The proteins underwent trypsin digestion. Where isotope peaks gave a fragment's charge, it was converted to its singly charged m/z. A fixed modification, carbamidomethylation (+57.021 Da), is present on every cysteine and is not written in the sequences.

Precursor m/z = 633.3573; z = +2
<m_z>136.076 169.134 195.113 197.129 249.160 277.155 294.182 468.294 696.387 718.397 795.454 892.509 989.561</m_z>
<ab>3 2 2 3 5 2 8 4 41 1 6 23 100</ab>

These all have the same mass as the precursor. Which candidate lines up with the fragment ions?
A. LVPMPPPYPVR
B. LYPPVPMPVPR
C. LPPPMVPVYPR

B: LYPPVPMPVPR.

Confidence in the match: secure
Fragment ions: 989.561: y9 | 696.387: y6 | 892.509: y8 | 294.182: int PPV | 795.454: y7 | 249.160: a2 | 468.294: y4 | 136.076: immonium Y | 197.129: int PV | 169.134: int PV-CO | 277.155: b2 | 195.113: int PP